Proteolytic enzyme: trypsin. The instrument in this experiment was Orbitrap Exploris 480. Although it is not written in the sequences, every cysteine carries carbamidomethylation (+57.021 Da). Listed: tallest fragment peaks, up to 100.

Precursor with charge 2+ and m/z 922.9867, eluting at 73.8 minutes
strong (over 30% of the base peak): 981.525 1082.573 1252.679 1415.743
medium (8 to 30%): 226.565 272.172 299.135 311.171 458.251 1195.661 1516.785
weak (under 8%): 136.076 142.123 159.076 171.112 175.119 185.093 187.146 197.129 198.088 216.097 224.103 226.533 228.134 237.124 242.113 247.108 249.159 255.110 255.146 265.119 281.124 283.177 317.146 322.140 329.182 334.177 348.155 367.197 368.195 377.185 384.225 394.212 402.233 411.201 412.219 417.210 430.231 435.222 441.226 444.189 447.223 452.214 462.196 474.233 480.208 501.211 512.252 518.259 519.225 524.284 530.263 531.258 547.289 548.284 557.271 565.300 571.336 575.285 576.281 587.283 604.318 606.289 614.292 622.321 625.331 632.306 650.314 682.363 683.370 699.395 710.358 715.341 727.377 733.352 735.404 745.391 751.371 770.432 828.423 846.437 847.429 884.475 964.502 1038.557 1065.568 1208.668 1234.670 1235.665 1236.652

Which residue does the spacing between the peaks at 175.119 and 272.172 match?
The spacing comes out at 97.053. That corresponds to proline (P), residue mass 97.053.

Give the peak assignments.
175.119 = y1 +R, 272.172 = y2 +P, 458.251 = y3 +W, 571.336 = y4 +I, 699.395 = y5 +Q, 770.432 = y6 +A, 884.475 = y7 +N, 981.525 = y8 +P, 1082.573 = y9 +T, 1195.661 = y10 +L, 1252.679 = y11 +G, 1415.743 = y12 +Y, 1516.785 = y13 +T, 171.112 = b2 +IG, 228.134 = b3 +G, 329.182 = b4 +T, 430.231 = b5 +T, 650.314 = b7 +YG, 255.146 = y2-17, 441.226 = y3-17, 682.363 = y5-17, 964.502 = y8-17, 1234.670 = y11-18, 311.171 = b4-18, 412.219 = b5-18, 575.285 = b6-18, 632.306 = b7-18, 745.391 = b8-18, 846.437 = b9-18, 402.233 = a5, 622.321 = a7, 159.076 = int(GT), 198.088 = int(GGT-18), 216.097 = int(GGT), 237.124 = int(TY-28), 247.108 = int(TY-18), 265.119 = int(TY), 317.146 = int(GGTT), 322.140 = int(TYG), 334.177 = int(YGL), 411.201 = int(PNAQ), 435.222 = int(TYGL), 524.284 = int(PNAQI), 710.358 = int(PNAQIW), 136.076 = immonium Y, 1235.665 = y11-18 isotope

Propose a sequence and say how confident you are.
IGGTTYGLTPNAQIWPR, 0.99

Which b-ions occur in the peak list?
b2, b3, b4, b5 and b7.

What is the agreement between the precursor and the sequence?
A theoretical m/z of 922.9863 puts the error at +0.4 ppm.